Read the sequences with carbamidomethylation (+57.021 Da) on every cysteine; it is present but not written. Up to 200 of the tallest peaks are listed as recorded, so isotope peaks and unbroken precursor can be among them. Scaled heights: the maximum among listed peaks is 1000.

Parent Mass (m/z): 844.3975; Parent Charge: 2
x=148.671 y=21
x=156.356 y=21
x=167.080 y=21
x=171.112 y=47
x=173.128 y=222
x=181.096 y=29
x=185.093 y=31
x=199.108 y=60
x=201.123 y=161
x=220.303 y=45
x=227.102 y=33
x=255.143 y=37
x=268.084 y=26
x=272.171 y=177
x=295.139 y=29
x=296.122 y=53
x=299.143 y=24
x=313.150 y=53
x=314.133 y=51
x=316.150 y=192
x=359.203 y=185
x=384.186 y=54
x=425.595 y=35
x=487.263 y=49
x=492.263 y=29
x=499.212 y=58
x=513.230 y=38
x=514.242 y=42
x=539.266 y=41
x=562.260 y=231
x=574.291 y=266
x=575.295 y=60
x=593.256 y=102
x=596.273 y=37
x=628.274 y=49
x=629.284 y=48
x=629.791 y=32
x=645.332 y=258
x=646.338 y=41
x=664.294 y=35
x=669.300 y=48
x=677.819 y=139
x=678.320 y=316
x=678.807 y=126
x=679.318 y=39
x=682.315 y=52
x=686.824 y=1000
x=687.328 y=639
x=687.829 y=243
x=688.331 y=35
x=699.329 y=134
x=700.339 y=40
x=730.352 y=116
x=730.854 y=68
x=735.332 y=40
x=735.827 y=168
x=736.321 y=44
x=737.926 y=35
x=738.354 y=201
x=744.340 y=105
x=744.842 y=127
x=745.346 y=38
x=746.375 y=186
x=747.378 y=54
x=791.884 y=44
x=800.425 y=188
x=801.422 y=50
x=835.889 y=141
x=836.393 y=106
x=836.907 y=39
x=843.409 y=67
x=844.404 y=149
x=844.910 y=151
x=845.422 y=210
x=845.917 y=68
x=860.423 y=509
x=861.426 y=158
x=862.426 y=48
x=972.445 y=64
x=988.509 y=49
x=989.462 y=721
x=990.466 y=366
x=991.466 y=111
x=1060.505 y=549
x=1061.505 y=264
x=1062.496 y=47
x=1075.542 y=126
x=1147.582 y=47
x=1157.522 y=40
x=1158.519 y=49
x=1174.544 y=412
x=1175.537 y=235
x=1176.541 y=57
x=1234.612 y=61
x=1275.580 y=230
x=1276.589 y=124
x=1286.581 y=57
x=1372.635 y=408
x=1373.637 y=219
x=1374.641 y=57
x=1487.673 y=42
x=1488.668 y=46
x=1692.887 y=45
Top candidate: SLDPTNAENTASQSPR (99%)
Mods: none; Formula: C67H110N22O29; Precursor mass error: -0.3 ppm; Bonds covered: 13 of 15; Order not shown by the fragments: S1-L2, P15-R16
Peak labels: 167.080 -> int(SP-H2O), 171.112 -> int(PT-CO), 173.128 -> a(2), 181.096 -> int(PT-H2O), 185.093 -> int(SP), 199.108 -> int(PT), 201.123 -> b(2), 255.143 -> y(2)-NH3, 272.171 -> y(2), 295.139 -> int(PTN-H2O), 296.122 -> int(DPT-H2O), 313.150 -> int(PTN), 314.133 -> int(DPT), 316.150 -> b(3), 359.203 -> y(3), 384.186 -> int(PTNA), 487.263 -> y(4), 513.230 -> int(PTNAE), 514.242 -> b(5), 574.291 -> y(5), 575.295 -> y(5) isotope, 645.332 -> y(6), 646.338 -> y(6) isotope, 677.819 -> y(13)-H2O²⁺, 678.320 -> y(13)-NH3²⁺, 682.315 -> b(7)-NH3, 686.824 -> y(13)²⁺, 687.328 -> y(13)²⁺ isotope, 687.829 -> y(13)²⁺ 2nd isotope, 688.331 -> y(13)²⁺ 3rd isotope, 699.329 -> b(7), 700.339 -> b(7) isotope, 735.332 -> y(14)-H2O²⁺, 735.827 -> y(14)-NH3²⁺, 744.340 -> y(14)²⁺, 744.842 -> y(14)²⁺ isotope, 745.346 -> y(14)²⁺ 2nd isotope, 746.375 -> y(7), 747.378 -> y(7) isotope, 791.884 -> y(15)-H2O²⁺, 835.889 -> p-NH3²⁺, 836.393 -> p-NH3²⁺ isotope, 860.423 -> y(8), 861.426 -> y(8) isotope, 862.426 -> y(8) 2nd isotope, 972.445 -> y(9)-NH3, 989.462 -> y(9), 990.466 -> y(9) isotope, 991.466 -> y(9) 2nd isotope, 1060.505 -> y(10), 1061.505 -> y(10) isotope, 1157.522 -> y(11)-NH3, 1158.519 -> y(11)-NH3 isotope, 1174.544 -> y(11), 1175.537 -> y(11) isotope, 1176.541 -> y(11) 2nd isotope, 1275.580 -> y(12), 1276.589 -> y(12) isotope, 1372.635 -> y(13), 1373.637 -> y(13) isotope, 1374.641 -> y(13) 2nd isotope, 1487.673 -> y(14), 1488.668 -> y(14) isotope

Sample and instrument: The analysed material came from Homo sapiens. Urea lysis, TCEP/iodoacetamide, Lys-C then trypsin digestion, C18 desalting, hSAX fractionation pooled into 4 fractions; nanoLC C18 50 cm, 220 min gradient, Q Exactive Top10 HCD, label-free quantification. Sample details: strain: NB4; material: cells; medium: RPMI-1640; method: label-free nanoLC-MS/MS, Q Exactive, Top10 HCD. The technique used to fragment the peptides was HCD.